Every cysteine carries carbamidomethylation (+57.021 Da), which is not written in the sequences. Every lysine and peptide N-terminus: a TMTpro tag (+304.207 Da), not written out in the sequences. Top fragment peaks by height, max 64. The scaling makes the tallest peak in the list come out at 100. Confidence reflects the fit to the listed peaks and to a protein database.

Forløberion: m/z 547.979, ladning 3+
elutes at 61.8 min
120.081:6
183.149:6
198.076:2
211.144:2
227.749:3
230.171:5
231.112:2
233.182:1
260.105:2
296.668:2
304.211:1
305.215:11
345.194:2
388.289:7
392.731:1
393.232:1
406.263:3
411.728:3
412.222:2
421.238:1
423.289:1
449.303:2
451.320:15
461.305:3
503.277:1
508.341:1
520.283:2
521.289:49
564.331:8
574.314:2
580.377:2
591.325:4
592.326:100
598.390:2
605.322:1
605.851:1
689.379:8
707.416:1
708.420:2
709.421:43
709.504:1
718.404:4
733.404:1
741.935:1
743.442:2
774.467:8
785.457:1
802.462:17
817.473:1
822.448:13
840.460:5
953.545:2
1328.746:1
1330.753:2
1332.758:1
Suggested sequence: TDAPLMQ[-17.0265]FK (prob. 0.75)
Measured neutral mass: 1640.915 Da
What each peak is: 451.320 -> y1, 598.390 -> y2, 709.421 -> y3, 840.460 -> y4, 953.545 -> y5, 406.263 -> b1, 521.289 -> b2, 592.326 -> b3, 689.379 -> b4, 802.462 -> b5, 580.377 -> y2-H2O, 822.448 -> y4-H2O, 412.222 -> y4-NH3(2+), 503.277 -> b2-H2O, 574.314 -> b3-H2O, 564.331 -> a3, 774.467 -> a5, 183.149 -> internal PL-CO, 211.144 -> internal PL, 120.081 -> immonium F, 305.215 -> intact tag

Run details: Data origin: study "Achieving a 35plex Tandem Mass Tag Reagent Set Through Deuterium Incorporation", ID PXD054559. Sample origin: Homo sapiens. Sample conditions: material: cells. Enzyme: trypsin. Frag. method: HCD.